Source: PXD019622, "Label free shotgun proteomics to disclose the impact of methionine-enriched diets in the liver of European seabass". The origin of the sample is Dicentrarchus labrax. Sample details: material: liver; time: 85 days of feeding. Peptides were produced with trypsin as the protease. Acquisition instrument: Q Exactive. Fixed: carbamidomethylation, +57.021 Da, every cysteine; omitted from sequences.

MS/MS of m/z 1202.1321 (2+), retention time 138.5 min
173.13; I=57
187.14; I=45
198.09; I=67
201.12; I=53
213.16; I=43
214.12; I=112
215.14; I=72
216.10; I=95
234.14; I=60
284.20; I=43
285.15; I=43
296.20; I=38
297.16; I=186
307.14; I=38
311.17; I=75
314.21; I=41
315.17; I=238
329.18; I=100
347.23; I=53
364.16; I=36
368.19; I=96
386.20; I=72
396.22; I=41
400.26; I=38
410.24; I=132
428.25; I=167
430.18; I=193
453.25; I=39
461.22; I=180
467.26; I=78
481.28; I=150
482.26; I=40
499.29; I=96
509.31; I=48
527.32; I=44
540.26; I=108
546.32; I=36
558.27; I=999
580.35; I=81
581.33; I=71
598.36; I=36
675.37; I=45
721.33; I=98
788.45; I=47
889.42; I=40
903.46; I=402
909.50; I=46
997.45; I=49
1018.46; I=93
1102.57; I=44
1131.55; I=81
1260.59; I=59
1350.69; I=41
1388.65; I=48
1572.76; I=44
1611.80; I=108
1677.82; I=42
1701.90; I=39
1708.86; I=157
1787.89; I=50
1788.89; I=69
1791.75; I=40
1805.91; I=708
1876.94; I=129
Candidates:
- VNTIVAPPGGFFTNAEIEQALSK - 0.99
Mods: none
Chemical formula: C109H171N27O34
Precursor error: +0.6 ppm
Intensity explained: 57%
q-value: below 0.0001
Order not shown by the fragments: V1-N2, G9-F11, F12-T13, N14-E16, Q19-A20, S22-K23
Interpreted peaks: 173.13 (int(LS-28)); 187.14 (int(TI-28)); 198.09 (int(NT-18)); 201.12 (int(LS)); 213.16 (int(IV)); 214.12 (b2); 215.14 (int(TI)); 216.10 (int(NT)); 234.14 (y2); 284.20 (int(IVA)); 296.20 (int(TIV-18)); 297.16 (b3-18); 311.17 (int(NTI-18)); 314.21 (int(TIV)); 315.17 (b3); 329.18 (int(NTI)); 347.23 (y3); 400.26 (y4-18); 410.24 (b4-18); 428.25 (b4); 509.31 (b5-18); 527.32 (b5); 546.32 (y5); 580.35 (b6-18); 581.33 (b6-17); 598.36 (b6); 675.37 (y6); 788.45 (y7); 903.46 (y17^2+); 1102.57 (y10); 1350.69 (y12); 1611.80 (y15); 1708.86 (y16); 1787.89 (y17-18); 1788.89 (y17-17); 1805.91 (y17); 1876.94 (y18)